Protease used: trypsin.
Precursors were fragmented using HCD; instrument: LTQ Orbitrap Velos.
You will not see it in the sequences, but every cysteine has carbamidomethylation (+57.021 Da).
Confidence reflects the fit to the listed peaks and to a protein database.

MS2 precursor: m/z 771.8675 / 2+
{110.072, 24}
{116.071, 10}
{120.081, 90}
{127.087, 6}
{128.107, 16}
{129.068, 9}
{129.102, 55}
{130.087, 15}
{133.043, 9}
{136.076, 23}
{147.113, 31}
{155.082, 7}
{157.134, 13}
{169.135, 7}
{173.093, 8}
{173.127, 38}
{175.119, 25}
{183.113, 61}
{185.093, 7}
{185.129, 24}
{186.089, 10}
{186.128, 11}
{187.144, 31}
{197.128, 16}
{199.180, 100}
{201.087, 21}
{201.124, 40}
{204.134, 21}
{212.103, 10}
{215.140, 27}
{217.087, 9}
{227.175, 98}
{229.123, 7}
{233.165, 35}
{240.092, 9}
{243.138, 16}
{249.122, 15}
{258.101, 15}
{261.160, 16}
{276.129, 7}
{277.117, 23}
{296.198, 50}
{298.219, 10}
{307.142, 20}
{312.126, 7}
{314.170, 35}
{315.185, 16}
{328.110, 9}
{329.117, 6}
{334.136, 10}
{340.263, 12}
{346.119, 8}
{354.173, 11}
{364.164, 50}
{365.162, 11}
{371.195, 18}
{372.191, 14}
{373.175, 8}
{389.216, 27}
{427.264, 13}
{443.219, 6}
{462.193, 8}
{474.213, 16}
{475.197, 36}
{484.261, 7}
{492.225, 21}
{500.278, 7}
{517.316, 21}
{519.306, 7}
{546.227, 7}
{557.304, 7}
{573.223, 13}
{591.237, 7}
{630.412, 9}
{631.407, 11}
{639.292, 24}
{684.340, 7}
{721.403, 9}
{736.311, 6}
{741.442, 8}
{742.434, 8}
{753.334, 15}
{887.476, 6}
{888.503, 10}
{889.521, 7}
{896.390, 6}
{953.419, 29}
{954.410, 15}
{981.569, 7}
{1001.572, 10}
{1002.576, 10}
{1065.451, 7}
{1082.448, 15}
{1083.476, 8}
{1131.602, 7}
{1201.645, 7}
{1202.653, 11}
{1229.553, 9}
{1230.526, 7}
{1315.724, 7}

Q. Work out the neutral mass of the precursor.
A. A neutral mass of 1541.720 Da follows from (m/z − 1.00728) × 2.

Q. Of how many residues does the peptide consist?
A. Its length is 13 residues.

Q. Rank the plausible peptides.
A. VTLFEGE(me)NFQGCK
P(correct): 90%

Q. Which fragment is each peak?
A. 120.08 = Imm-F, 183.11 = b2-H2O, 129.10 = y1-H2O, 296.20 = b3-H2O, 364.16 = y3, 201.12 = b2, 173.13 = a2, 475.20 = y4-NH3, 147.11 = y1, 953.42 = y8, 639.29 = y5, 492.23 = y4, 307.14 = y2, 474.21 = y4-H2O, 753.33 = y6, 1082.45 = y9, 130.09 = y1-NH3, 133.04 = Imm-C(cam), 346.12 = int(QGC), 736.31 = y6-NH3, 896.39 = y7